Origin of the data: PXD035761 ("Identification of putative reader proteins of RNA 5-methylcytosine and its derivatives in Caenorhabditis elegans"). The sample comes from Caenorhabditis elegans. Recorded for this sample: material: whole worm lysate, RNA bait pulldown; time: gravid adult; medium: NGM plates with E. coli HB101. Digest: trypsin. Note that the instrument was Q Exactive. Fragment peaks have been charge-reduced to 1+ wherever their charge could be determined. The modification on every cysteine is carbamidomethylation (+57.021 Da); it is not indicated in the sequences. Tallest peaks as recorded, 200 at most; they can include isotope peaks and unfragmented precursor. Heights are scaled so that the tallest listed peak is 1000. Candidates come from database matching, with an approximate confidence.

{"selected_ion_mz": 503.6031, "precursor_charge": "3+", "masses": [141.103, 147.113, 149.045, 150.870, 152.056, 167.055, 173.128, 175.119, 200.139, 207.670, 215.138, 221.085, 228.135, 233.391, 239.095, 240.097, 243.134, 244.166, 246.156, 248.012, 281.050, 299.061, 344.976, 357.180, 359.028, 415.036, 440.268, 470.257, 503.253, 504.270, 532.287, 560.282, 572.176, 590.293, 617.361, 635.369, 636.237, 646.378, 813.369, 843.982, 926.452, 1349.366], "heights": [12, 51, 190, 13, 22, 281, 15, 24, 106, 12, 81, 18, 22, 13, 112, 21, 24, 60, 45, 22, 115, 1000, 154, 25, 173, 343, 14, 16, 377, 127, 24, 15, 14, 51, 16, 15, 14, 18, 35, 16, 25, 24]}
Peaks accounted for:
a2 215.138
y1 147.113
y7 813.369
y8 926.452
b3 357.180
b2 243.134
b4 470.257
y4 440.268
Interpretation: LENILLDEEGHVK
How sure: 90%
Chemical formula: C66H109N17O23 | Calculated mass: 1507.7882 Da | Intensity explained: 7% | Cleavages seen: 7 of 12 | Taxon: Caenorhabditis elegans | Measured neutral mass: 1507.787 Da | Order not fixed by the main ion series: L1-E2, D7-E9, G10-V12